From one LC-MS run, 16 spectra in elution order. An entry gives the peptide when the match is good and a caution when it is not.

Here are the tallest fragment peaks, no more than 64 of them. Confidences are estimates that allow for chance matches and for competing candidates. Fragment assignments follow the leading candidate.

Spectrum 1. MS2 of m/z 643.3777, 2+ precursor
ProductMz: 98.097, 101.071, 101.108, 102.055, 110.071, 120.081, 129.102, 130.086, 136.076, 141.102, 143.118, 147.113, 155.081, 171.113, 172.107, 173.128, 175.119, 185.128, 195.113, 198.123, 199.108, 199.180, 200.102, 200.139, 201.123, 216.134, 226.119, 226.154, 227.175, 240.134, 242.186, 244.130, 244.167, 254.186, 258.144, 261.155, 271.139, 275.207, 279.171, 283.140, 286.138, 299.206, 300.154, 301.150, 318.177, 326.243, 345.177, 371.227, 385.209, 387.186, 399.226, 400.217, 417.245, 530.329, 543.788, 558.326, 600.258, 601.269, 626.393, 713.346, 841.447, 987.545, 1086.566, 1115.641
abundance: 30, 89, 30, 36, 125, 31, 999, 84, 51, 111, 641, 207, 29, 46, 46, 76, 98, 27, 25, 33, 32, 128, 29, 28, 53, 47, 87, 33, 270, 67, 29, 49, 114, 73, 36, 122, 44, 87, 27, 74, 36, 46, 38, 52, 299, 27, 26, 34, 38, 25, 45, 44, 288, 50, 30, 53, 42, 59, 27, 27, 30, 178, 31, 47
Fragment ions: 101.071: imm Q | 101.108: imm K | 129.102: y1-H2O | 130.086: y1-NH3 | 143.118: a1 | 147.113: y1 | 171.113: b1 | 275.207: y2 | 299.206: b2 | 301.150: internal KGD | 558.326: y10^2 | 987.545: y9 | 1115.641: y10
Best hit: (+57.02)-LKGDDLQAIKK
Estimated confidence: very low

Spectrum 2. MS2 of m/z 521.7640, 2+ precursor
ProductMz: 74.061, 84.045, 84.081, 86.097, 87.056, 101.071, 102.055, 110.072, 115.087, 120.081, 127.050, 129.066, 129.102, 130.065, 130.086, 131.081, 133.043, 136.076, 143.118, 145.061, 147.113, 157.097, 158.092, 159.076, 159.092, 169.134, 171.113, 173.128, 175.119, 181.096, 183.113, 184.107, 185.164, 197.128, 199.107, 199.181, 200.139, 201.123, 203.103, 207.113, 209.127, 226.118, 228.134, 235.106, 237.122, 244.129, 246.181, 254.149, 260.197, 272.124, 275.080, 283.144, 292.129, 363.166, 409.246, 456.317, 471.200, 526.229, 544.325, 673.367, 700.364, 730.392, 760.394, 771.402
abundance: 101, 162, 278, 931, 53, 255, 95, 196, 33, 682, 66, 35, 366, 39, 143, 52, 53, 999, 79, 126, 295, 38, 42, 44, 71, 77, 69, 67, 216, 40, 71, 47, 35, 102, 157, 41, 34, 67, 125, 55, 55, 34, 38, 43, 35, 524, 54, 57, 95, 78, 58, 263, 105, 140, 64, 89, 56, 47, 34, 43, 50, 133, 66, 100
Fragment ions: 84.045: imm Q-NH3 | 84.081: imm K-NH3 | 101.071: imm Q | 129.102: y1-H2O | 130.086: y1-NH3 | 136.076: imm Y | 145.061: a1 | 147.113: y1 | 244.129: a2 | 246.181: y2 | 272.124: b2 | 363.166: internal AYQ | 409.246: y3 | 526.229: internal AYQY | 700.364: y5 | 771.402: y6
Best hit: (+57.02)-DVAYQYVK
Estimated confidence: low

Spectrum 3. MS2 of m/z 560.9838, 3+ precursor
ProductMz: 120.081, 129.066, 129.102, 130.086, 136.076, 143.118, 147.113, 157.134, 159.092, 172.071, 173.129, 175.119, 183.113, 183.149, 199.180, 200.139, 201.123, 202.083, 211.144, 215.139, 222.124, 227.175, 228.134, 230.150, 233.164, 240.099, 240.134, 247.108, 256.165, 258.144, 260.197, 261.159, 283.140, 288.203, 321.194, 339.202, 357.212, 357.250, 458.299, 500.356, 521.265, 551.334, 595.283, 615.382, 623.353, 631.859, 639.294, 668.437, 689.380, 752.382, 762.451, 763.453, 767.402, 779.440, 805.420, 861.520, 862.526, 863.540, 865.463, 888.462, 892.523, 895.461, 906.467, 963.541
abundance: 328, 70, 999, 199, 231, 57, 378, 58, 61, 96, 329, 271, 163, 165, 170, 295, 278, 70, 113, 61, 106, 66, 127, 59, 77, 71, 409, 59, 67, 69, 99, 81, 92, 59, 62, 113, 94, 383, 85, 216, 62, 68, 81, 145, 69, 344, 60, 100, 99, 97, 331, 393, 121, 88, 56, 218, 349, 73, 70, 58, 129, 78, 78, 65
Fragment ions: 129.102: y1-H2O | 130.086: y1-NH3 | 143.118: a1 | 147.113: y1 | 230.150: a2 | 240.134: b2-H2O | 258.144: b2 | 260.197: y2 | 357.250: y3 | 458.299: y4 | 668.437: y6
Best hit: (+57.02)-ISLPGQMAGTPITPLK
Estimated confidence: very low

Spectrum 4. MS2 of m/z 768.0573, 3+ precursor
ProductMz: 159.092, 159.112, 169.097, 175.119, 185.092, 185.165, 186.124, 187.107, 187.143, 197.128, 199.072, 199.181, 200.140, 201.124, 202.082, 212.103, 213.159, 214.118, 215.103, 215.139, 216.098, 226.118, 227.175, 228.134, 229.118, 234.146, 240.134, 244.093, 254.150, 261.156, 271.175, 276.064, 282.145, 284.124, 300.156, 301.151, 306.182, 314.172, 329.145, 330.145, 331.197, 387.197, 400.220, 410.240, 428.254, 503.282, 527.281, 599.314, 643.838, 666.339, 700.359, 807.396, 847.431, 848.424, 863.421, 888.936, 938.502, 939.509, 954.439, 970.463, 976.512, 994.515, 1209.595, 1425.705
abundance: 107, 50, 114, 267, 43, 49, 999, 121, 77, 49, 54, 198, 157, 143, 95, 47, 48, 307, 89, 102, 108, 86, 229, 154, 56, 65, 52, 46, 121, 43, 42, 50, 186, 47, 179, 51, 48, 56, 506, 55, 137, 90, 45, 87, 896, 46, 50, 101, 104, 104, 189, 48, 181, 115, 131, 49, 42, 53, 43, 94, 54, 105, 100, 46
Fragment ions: 185.092: internal PS | 186.124: a2 | 187.107: internal VD-CO | 202.082: internal SN | 212.103: internal NP | 214.118: b2 | 215.103: internal VD | 216.098: internal NT | 234.146: y2 | 282.145: internal PPS | 300.156: y6^2 | 301.151: a3 | 314.172: y3-NH3 | 329.145: b3 | 331.197: y3 | 410.240: y4-H2O | 428.254: y4 | 527.281: b5 | 599.314: y6 | 700.359: y7 | 863.421: y8 | 976.512: y9 | 1425.705: y13
Best hit: (+57.02)-GVDVVVGGHSNTFLYTGNPPSK
Estimated confidence: medium

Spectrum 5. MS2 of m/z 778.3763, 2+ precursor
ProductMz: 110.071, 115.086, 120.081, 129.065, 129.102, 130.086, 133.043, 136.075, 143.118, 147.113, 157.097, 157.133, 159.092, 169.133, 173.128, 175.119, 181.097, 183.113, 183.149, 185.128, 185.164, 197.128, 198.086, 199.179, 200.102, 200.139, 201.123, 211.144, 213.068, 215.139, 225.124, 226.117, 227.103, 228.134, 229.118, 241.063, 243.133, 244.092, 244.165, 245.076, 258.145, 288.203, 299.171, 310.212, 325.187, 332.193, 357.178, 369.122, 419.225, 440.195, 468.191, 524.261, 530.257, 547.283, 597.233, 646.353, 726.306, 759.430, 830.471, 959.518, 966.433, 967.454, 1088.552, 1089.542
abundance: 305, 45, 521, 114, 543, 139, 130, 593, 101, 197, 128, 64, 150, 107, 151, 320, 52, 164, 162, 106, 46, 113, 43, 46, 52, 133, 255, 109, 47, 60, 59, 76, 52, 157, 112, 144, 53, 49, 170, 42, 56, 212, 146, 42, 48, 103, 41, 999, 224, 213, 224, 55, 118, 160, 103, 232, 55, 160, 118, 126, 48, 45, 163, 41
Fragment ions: 129.102: y1-H2O | 130.086: y1-NH3 | 147.113: y1 | 213.068: a2 | 241.063: b2 | 258.145: y2-NH3 | 325.187: internal PQV | 332.193: y3 | 357.178: internal QVE | 369.122: b3 | 419.225: y4 | 440.195: a4 | 468.191: b4 | 530.257: y5-NH3 | 547.283: y5 | 597.233: b5 | 646.353: y6 | 759.430: y7 | 830.471: y8 | 959.518: y9 | 1088.552: y10
Best hit: C(+39.99)PQVEEAIVQSGQK
Estimated confidence: medium

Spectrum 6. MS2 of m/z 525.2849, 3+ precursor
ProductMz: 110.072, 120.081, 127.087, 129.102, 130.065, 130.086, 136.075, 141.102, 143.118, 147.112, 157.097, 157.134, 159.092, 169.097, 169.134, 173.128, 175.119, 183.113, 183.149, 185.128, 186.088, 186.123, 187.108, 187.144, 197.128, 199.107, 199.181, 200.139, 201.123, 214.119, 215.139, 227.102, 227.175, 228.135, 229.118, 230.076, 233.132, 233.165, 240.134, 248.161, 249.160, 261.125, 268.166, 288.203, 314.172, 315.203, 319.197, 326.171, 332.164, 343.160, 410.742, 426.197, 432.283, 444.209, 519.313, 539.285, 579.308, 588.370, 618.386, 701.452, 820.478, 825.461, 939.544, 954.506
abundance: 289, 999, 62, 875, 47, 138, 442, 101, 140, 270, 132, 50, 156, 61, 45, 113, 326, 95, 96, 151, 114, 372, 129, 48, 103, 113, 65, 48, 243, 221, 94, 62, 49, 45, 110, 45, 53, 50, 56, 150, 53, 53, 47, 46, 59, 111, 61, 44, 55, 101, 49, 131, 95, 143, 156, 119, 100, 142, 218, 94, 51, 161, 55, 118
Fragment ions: 129.102: y1-H2O | 130.086: y1-NH3 | 147.112: y1 | 186.123: a2 | 214.119: b2 | 248.161: y2 | 314.172: internal DVV | 319.197: y3 | 343.160: b3 | 426.197: b4-H2O | 432.283: y4 | 444.209: b4 | 519.313: y5 | 539.285: b5-H2O | 618.386: y6
Best hit: (+57.02)-GVETIANDVVSLATK
Estimated confidence: medium

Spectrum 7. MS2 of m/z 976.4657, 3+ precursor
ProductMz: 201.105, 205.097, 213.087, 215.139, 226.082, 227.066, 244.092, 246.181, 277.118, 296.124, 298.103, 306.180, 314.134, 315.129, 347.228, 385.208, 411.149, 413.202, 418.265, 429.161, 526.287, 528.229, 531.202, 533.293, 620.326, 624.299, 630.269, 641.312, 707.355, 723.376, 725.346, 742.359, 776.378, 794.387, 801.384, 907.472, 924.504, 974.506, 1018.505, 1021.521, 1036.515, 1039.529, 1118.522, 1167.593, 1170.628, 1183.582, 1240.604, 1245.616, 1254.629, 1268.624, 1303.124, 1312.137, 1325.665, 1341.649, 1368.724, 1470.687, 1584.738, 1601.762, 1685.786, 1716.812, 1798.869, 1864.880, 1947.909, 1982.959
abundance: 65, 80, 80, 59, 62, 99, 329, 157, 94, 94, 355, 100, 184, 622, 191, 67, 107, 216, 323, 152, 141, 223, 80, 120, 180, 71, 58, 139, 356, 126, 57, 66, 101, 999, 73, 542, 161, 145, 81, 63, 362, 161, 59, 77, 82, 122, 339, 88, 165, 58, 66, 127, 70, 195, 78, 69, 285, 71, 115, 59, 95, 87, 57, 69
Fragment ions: 347.228: y3 | 533.293: y5 | 620.326: y6 | 707.355: y7 | 776.378: y8-H2O | 794.387: y8 | 1303.124: y25-H2O^2 | 1312.137: y25^2
Best hit: DVSYQGGKSIKLSSETESSFSSSADISK with an M+3 precursor
Estimated confidence: low
Alternatives: DVSYQ(+0.98)GGKSIKLSSETESSFSSSADISK with an M+2 precursor (very low)

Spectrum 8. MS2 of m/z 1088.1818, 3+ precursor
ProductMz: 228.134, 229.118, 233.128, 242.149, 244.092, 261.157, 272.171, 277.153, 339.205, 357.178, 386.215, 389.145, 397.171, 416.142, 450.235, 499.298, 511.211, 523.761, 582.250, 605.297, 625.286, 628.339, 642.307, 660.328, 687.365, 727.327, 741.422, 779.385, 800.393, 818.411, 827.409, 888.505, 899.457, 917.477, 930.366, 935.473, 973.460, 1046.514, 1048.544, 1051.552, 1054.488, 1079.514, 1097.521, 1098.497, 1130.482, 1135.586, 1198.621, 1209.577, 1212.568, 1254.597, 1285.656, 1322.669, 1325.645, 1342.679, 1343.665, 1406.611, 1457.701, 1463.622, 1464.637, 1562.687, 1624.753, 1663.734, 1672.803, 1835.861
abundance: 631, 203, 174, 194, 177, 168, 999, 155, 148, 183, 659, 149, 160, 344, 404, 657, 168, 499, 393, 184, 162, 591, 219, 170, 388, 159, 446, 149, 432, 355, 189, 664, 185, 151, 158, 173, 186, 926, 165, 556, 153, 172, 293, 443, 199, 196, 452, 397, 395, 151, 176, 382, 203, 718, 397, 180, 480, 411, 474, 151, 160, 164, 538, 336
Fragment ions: 228.134: b2 | 357.178: b3 | 397.171: b4-NH3 | 511.211: b5-H2O | 625.286: b6-NH3 | 642.307: b6 | 930.366: y7 | 1130.482: y9 | 1406.611: y11 | 1463.622: y12 | 1464.637: y12+i | 1562.687: y13 | 1663.734: y14
Best hit: INEGDLIAEVETDKATVGFESLEEC(+57.02)YMAK with an M+1 precursor
Estimated confidence: fairly high

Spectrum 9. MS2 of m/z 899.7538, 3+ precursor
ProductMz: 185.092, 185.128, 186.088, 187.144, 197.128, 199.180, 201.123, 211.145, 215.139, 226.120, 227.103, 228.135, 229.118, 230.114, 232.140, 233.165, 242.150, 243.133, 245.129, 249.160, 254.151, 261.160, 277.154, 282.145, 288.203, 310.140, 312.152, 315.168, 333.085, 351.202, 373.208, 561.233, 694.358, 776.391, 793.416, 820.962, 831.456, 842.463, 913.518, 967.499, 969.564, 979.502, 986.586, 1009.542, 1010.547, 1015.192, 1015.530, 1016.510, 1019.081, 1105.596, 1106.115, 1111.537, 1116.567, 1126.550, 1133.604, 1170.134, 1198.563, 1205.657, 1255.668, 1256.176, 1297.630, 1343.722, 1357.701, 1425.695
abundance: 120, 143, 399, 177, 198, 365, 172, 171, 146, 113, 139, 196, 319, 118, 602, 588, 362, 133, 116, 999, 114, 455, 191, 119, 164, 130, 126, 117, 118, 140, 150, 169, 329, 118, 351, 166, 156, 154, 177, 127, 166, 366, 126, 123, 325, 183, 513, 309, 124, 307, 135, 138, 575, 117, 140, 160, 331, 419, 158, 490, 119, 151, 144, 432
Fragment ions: 232.140: y2 | 333.085: b3 | 694.358: y6 | 776.391: y7-NH3 | 793.416: y7 | 967.499: y16^2 | 979.502: y8 | 1116.567: y9 | 1357.701: y11
Best hit: DGC(+57.02)GQFPYDANIQIHWVSFLDGR with an M+2 precursor
Estimated confidence: medium
Alternatives: DGC(+57.02)GQFPYDAN(+0.98)IQIHWVSFLDGR with an M+1 precursor (very low)

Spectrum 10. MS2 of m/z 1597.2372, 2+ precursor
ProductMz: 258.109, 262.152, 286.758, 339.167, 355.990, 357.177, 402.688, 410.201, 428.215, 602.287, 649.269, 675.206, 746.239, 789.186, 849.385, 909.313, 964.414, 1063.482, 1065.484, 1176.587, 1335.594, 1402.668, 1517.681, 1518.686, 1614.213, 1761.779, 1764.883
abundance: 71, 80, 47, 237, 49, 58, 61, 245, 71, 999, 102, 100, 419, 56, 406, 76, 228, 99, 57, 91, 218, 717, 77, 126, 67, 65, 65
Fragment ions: 258.109: b2 | 339.167: b3-H2O | 357.177: b3 | 410.201: b4-H2O | 428.215: b4 | 649.269: y5 | 849.385: y7 | 964.414: y8 | 1063.482: y9 | 1176.587: y10 | 1402.668: y12 | 1517.681: y13 | 1518.686: y13+i | 1761.779: y15
Best hit: EQVALYVDLDDVAEDDPELVDSIC(+57.02)ENAR with an M+1 precursor
Estimated confidence: fairly high

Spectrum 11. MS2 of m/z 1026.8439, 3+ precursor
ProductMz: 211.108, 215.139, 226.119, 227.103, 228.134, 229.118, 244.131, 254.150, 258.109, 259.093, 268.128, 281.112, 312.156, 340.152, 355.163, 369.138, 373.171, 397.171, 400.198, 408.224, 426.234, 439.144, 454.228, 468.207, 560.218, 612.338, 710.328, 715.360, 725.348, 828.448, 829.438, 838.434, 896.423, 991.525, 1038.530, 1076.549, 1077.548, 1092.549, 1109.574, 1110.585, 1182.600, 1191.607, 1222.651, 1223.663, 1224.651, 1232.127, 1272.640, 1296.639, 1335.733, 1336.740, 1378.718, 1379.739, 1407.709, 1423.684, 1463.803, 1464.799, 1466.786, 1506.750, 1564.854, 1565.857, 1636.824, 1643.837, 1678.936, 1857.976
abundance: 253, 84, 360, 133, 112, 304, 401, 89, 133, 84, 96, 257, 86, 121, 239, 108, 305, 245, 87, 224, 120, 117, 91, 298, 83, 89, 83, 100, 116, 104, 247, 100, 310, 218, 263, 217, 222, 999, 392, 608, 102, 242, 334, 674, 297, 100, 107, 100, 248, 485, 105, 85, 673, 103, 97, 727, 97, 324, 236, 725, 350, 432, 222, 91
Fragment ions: 211.108: b2-H2O | 229.118: b2 | 258.109: internal EGA | 340.152: b3-H2O | 397.171: b4-H2O | 468.207: b5-H2O | 710.328: y5 | 896.423: y7 | 1092.549: y9 | 1191.607: y10 | 1407.709: y12 | 1506.750: y13 | 1643.837: y14 | 1857.976: y16
Best hit: EVEGAEVGWYVTLHVSEVPVSVVEC(+57.02)FR with an M+2 precursor
Estimated confidence: fairly high

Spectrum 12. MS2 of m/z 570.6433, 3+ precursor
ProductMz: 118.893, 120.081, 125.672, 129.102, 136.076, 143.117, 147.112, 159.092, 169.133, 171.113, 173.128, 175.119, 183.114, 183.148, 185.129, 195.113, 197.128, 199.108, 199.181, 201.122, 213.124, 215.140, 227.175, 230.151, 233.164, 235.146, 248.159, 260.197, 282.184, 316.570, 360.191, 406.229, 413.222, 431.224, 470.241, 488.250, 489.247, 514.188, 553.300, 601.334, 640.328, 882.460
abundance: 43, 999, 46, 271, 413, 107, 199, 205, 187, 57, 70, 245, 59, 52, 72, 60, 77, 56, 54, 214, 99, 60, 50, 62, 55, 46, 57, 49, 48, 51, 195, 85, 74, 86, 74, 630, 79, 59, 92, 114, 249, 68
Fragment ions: 120.081: imm F | 129.102: y1-H2O | 143.117: internal GL-CO | 147.112: y1 | 171.113: internal GL | 173.128: internal IS-CO | 183.114: internal IS-H2O | 185.129: a2 | 195.113: b2-H2O | 201.122: internal IS | 213.124: b2 | 230.151: y2-H2O | 248.159: y2 | 360.191: b3 | 406.229: y4 | 413.222: b4-H2O | 431.224: b4 | 470.241: b5-H2O | 488.250: b5 | 553.300: y5 | 601.334: b6 | 640.328: y6 | 882.460: y8
Best hit: (+42.01)-LGFAGLVQEISFGTTK
Estimated confidence: fairly high

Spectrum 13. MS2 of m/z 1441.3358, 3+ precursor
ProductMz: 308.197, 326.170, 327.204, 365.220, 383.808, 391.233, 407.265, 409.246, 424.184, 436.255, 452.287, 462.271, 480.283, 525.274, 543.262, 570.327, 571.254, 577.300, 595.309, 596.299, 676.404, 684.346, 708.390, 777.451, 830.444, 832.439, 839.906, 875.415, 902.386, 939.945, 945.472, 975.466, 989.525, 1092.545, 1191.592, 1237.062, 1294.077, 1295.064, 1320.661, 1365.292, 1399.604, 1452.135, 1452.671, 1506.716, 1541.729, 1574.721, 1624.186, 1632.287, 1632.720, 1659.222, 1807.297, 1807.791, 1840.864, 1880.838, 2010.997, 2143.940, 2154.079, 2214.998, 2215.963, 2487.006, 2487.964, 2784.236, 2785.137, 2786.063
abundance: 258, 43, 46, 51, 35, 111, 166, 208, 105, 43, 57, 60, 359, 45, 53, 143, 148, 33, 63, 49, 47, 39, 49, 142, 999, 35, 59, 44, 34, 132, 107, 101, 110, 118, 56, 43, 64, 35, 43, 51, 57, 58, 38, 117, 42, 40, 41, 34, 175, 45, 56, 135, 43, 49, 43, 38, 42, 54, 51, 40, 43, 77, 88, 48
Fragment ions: 308.197: internal IPP | 326.170: b3 | 407.265: y3 | 409.246: internal PPLT | 424.184: internal PYY | 480.283: internal PPLTA | 570.327: y4 | 571.254: internal PYYF | 596.299: y9^2 | 708.390: b7 | 830.444: y6 | 945.472: y7 | 1092.545: y8 | 1191.592: y9 | 1320.661: y10 | 1506.716: y11 | 1807.297: y31^2 | 1807.791: y31^2+i | 2143.940: y16 | 2214.998: y17
Best hit: DIPPLTAPVTPDSGYSSAHAEATYEEDWEVFDPYYFIK with an M+1 precursor
Estimated confidence: fairly high

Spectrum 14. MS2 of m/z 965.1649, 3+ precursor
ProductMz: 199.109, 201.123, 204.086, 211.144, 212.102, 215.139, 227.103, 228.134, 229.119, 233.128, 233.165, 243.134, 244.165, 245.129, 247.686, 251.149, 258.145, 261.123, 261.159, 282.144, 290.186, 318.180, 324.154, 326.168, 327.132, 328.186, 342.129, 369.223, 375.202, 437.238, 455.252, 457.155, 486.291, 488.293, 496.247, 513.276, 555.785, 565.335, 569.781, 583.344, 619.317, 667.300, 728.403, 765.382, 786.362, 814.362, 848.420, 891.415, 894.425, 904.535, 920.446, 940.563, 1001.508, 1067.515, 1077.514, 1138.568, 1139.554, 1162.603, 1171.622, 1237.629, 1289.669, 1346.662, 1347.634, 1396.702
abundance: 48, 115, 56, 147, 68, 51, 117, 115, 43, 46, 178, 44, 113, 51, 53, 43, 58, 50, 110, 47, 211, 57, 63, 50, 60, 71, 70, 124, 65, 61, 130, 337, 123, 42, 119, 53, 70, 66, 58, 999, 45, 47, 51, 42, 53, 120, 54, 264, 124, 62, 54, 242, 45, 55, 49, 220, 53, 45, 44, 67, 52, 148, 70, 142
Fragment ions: 258.145: y2-H2O | 290.186: a2 | 318.180: b2 | 326.168: internal DPL | 342.129: internal EDP | 375.202: b3 | 437.238: internal PPIE | 457.155: internal PEDD | 486.291: y4 | 496.247: b8^2 | 565.335: y5-H2O | 569.781: b9^2 | 583.344: y5 | 619.317: b10^2 | 894.425: b7 | 940.563: y8 | 1138.568: b9 | 1237.629: b10 | 1396.702: y12
Best hit: (+57.02)-LFGFKEDPFVFIPEDDPLFPPIEK
Estimated confidence: very low

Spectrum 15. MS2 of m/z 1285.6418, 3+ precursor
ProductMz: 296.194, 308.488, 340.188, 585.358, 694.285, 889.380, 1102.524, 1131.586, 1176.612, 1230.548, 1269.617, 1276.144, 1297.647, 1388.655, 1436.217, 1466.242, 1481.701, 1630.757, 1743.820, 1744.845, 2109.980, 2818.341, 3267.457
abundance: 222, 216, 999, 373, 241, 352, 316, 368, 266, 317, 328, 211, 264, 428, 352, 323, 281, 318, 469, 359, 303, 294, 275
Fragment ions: 340.188: b3 | 889.380: y7 | 1230.548: y10 | 1276.144: b23^2 | 1297.647: y23^2 | 1388.655: y12 | 1630.757: y14 | 1743.820: y15
Best hit: IPELGEEDVYIGYLPLAHVLELSAELVC(+57.02)LSHGC(+57.02)R with an M+3 precursor
Estimated confidence: low

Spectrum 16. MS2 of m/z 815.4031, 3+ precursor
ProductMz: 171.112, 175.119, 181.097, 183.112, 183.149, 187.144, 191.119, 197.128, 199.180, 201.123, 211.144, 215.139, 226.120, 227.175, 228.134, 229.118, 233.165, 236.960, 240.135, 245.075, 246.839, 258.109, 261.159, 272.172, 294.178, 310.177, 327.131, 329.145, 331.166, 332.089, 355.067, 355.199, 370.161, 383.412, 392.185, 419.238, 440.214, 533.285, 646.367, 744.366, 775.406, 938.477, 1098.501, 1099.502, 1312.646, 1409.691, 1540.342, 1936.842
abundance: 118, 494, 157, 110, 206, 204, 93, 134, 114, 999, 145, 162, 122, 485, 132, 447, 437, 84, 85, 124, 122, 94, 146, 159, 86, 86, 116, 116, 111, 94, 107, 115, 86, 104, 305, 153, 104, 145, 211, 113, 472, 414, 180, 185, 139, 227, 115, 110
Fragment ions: 175.119: y1 | 187.144: internal TL-CO | 197.128: internal TL-H2O | 201.123: a2 | 215.139: internal TL | 228.134: internal LN | 229.118: b2 | 233.165: internal FL-CO | 261.159: internal FL | 272.172: y2 | 327.131: internal YY | 392.185: b3 | 419.238: y3 | 533.285: y4 | 646.367: y5 | 775.406: y6 | 938.477: y7 | 1098.501: y8 | 1099.502: y8+i | 1312.646: y10 | 1409.691: y11
Best hit: DLYYFLFAPTLC(+57.02)YELNFPR with an M+2 precursor
Estimated confidence: high

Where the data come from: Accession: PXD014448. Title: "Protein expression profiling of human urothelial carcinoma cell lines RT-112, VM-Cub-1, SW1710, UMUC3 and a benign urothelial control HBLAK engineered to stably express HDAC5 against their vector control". The sample originates from Homo sapiens. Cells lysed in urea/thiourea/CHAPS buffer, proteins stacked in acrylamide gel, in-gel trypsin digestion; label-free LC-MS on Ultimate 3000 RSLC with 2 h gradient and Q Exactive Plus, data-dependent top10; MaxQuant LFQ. Recorded for this sample: strain: UM-UC-3; material: cultured cells; genotype: HDAC5 overexpression (lentiviral); health: urothelial carcinoma; medium: DMEM GlutaMAX with 10% fetal calf serum. Protease for the digest: trypsin. Frag. method: HCD.